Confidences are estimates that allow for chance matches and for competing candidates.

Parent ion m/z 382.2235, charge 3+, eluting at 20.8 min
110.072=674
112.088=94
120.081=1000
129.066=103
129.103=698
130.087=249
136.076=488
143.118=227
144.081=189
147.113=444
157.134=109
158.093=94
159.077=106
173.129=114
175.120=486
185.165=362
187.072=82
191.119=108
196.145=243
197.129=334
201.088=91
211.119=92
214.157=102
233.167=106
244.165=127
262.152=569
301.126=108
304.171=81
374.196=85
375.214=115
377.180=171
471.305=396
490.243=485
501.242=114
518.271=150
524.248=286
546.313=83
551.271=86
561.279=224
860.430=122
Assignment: RFADALARPK (very strong, 99%)
PTMs: none | Elemental formula: C51H85N17O13 | Explained intensity: 41% | Bonds covered: 6 of 9 | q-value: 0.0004
Explained peaks:
immonium R-17	112.088
immonium F	120.081
y(1)-18	129.103
y(1)-17	130.087
b(2)-17^2	144.081
y(1)	147.113
y(2)	244.165
b(3)	375.214
y(4)	471.305
b(4)	490.243
b(5)	561.279

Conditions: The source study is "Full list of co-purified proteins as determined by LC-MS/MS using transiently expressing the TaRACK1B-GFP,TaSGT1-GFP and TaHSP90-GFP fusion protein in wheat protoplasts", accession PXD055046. Species sampled: Triticum aestivum. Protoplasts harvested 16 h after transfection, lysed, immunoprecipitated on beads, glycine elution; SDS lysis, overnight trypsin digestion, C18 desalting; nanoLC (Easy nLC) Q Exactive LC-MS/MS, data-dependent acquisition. Proteins were digested with trypsin. Fragmented using HCD.